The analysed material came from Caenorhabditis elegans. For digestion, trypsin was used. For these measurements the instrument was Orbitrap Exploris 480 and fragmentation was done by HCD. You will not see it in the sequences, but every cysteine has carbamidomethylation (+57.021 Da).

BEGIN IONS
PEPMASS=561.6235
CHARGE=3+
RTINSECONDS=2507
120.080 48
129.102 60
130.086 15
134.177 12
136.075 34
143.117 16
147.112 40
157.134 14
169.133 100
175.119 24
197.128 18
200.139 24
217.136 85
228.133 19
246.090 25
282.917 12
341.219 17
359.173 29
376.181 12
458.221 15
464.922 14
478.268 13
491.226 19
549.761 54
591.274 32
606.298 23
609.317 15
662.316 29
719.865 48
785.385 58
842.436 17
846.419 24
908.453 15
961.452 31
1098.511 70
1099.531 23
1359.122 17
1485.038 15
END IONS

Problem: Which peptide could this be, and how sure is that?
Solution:
- IMNLIHDALASQNDK	99%

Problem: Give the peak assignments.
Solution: 129.102 = y1-H2O | 130.086 = y1-NH3 | 147.112 = y1 | 200.139 = internal NL-CO | 217.136 = a2 | 228.133 = internal NL | 246.090 = internal MN | 341.219 = internal NLI | 359.173 = b3 | 376.181 = y3 | 549.761 = y10++ | 591.274 = y5 | 606.298 = y11++ | 662.316 = y6 | 719.865 = y13++ | 785.385 = y14++ | 846.419 = y8 | 908.453 = b8 | 961.452 = y9 | 1098.511 = y10